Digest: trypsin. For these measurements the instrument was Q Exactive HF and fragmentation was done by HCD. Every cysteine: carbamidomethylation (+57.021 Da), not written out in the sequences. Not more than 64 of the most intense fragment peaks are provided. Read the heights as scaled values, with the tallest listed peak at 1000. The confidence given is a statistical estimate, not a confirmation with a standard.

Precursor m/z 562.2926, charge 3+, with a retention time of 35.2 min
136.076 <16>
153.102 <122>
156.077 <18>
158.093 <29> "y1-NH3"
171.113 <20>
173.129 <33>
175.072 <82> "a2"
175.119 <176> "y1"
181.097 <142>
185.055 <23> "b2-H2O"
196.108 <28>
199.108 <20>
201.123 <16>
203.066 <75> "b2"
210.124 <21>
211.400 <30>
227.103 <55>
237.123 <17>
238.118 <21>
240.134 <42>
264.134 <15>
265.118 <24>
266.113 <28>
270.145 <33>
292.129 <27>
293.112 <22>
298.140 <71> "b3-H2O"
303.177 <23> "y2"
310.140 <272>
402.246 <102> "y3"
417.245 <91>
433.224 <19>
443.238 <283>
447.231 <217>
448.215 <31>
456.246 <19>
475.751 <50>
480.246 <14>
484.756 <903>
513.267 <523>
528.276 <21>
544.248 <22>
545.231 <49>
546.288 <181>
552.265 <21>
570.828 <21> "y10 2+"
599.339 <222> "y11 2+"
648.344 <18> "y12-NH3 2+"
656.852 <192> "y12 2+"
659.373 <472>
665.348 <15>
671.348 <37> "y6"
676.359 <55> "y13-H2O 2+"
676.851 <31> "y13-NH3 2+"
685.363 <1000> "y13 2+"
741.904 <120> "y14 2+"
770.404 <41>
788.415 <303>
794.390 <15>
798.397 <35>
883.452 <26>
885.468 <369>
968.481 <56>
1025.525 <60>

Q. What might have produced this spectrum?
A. DSIGN[Deamidated]GSIIRPGDVQR
Match confidence: 0.99

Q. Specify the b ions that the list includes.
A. b2.

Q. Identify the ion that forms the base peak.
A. mz=685.363; ion=y13 2+; description=the last 13 residues (GNGSIIRPGDVQR), charge 2+